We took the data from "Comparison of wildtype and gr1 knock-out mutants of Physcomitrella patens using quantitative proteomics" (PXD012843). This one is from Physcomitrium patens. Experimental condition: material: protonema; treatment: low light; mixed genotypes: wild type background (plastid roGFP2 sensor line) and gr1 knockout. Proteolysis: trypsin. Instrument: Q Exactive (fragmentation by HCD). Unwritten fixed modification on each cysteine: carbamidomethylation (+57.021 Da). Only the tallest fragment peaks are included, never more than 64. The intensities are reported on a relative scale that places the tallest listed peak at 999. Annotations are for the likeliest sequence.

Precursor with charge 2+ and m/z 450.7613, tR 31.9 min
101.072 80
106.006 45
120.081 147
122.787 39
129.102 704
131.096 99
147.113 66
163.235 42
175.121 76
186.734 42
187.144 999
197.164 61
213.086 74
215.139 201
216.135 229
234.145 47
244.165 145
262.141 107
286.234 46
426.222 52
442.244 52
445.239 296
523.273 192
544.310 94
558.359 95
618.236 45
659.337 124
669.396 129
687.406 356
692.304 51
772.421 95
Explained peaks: 147.113: y1 | 234.145: y2 | 445.239: y4 | 544.310: y5 | 659.337: y6 | 772.421: y7 | 129.102: y1-H2O | 216.135: y2-H2O | 442.244: parent-NH3++
Proposed sequence: KIDVPNSK (0.99)
Theoretical neutral mass: 899.5076 Da | Mass error: +0.5 ppm | Backbone bonds with an ion: 6 of 7 | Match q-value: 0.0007 | Protein: K Homology domain-containing protein (LOC112284352, A0A7I4FSX9) | Protein positions: 169-176 | Organism: Physcomitrium patens | Residues whose order the peaks leave open: P5-N6